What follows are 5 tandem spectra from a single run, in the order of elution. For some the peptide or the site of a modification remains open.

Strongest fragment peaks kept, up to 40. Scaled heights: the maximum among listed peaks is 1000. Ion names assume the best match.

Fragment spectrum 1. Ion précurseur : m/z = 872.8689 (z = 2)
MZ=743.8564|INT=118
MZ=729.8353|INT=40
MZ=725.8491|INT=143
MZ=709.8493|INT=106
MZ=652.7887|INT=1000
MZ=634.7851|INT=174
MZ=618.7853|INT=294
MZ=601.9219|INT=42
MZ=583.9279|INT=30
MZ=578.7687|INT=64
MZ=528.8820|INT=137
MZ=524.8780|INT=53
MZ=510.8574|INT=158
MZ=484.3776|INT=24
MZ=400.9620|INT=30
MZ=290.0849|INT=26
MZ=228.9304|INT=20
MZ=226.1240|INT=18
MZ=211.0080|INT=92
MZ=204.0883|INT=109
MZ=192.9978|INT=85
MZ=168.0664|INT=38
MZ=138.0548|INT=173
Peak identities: none made
Shortlist: unassigned

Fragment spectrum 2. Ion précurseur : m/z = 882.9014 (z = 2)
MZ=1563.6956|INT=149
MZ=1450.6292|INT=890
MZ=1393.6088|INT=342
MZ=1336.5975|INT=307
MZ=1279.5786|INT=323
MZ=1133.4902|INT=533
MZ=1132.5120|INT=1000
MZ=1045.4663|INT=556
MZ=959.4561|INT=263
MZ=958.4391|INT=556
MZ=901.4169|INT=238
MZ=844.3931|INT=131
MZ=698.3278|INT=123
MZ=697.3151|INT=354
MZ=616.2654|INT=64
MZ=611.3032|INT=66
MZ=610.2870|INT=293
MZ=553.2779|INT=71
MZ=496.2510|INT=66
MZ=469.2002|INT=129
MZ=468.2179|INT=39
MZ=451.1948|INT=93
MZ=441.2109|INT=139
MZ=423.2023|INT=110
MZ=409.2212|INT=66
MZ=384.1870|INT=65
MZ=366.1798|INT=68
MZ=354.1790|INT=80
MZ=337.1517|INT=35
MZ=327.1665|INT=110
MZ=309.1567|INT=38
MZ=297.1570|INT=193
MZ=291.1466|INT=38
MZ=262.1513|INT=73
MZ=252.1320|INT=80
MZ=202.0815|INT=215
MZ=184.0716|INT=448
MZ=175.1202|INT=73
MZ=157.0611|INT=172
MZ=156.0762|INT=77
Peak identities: none made
Shortlist: no reliable match

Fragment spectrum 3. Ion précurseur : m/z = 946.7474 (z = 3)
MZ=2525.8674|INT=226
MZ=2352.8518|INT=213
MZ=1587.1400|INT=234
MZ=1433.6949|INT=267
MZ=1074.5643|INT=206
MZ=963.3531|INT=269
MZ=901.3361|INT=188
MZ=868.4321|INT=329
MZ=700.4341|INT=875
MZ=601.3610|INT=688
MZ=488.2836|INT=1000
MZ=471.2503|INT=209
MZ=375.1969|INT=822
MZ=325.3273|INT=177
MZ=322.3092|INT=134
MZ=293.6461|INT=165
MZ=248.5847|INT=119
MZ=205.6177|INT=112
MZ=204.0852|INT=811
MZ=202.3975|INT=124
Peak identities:
y5	488.2836
y7	700.4341
y4	375.1969
y6	601.3610
b8-NH3	963.3531
y5-NH3	471.2503
y10	1074.5643
Shortlist: {"YTNWNDGEPNNTGDGEDC[+57.0215]VVILGNGK": "uncertain"}

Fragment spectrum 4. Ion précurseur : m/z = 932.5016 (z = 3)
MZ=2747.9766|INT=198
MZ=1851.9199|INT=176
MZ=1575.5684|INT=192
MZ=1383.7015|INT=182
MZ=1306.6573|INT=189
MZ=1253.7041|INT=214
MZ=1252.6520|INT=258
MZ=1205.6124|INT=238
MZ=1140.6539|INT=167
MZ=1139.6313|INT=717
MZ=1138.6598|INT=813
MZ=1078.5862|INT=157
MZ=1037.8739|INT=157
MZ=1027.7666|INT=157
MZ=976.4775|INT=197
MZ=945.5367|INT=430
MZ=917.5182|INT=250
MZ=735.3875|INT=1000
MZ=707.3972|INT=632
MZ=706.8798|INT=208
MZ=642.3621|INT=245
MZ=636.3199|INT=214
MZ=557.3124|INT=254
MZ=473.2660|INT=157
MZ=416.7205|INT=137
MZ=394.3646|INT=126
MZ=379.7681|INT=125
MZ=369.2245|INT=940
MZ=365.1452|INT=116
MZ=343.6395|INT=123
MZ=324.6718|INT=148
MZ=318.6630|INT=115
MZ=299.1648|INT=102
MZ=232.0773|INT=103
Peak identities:
b6	735.3875
y3	369.2245
a6	707.3972
b8	945.5367
b10(2+)	557.3124
b12(2+)	642.3621
b22-NH3(2+)	1205.6124
b5	636.3199
b13(2+)	706.8798
y12	1383.7015
b17-NH3	1851.9199
b8(2+)	473.2660
b7(2+)	416.7205
b5(2+)	318.6630
Shortlist: {"NRDLHVPIPAVAEMNPNVNVFVPPR": "probable"}
Modifications: none
Protein's organism: Mus musculus

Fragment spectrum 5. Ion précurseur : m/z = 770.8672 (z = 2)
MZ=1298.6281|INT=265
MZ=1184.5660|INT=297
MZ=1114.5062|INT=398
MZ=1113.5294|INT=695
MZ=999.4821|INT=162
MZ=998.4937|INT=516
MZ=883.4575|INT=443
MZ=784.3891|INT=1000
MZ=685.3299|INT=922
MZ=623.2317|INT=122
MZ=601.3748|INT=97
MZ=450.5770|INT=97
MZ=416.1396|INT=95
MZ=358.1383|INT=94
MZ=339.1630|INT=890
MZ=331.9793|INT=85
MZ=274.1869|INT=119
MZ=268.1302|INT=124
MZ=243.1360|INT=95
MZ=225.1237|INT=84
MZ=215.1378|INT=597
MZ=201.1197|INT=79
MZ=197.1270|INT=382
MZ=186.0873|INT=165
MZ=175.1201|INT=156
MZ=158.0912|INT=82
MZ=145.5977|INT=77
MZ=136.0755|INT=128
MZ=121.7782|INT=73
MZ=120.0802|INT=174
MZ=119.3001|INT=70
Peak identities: none made
Shortlist: none found

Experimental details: The sample is from Mus musculus. The study asks which proteins on plasma-derived exosomes may relate to exosome clearance, which is delayed in mice lacking macrophages. Exosomes from the plasma of macrophage-depleted mice and of untreated control mice were compared by proteomics, with three samples per group. Enzyme used for proteolysis: trypsin. What were the spectra measured on? Q Exactive.